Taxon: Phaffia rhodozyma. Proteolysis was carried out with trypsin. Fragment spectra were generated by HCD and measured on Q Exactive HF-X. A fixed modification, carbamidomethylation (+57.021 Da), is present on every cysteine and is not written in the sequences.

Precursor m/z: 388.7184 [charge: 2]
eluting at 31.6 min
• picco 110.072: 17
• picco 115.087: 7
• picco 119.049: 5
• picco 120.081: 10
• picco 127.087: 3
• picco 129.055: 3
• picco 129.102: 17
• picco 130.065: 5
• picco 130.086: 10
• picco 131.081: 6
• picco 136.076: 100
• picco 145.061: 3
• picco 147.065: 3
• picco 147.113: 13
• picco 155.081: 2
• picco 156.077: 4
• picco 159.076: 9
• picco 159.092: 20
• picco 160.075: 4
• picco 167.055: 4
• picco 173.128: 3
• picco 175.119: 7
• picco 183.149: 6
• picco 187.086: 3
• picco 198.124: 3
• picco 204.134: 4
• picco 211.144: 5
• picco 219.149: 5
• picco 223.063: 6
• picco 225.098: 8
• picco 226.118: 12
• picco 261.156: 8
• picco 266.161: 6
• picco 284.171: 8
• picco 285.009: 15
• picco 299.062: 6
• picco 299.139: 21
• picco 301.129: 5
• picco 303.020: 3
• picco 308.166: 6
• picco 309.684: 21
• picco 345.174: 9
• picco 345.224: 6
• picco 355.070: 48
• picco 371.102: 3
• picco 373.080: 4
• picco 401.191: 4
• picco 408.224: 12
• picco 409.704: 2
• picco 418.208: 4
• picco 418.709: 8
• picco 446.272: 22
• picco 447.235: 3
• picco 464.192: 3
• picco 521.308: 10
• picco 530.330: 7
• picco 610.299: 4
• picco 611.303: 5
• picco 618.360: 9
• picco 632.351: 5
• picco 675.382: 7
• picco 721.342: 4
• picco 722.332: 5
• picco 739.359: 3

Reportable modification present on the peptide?
No, there is none to report.

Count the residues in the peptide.
The peptide has 7 residues.

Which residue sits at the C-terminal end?
Lysine [K].

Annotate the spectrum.
147.113: y1 | 261.156: y2 | 408.224: y3 | 521.308: y4 | 618.360: y5 | 309.684: y5^2 | 675.382: y6 | 159.076: b2 | 129.102: y1-H2O | 130.086: y1-NH3 | 131.081: a2 | 120.081: imm. F

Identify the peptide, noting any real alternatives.
TGPLFNK
Probability: 99%
Other candidates: none found

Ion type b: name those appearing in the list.
b2.

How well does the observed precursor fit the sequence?
The mass error is -0.8 ppm, as the calculated m/z is 388.7187.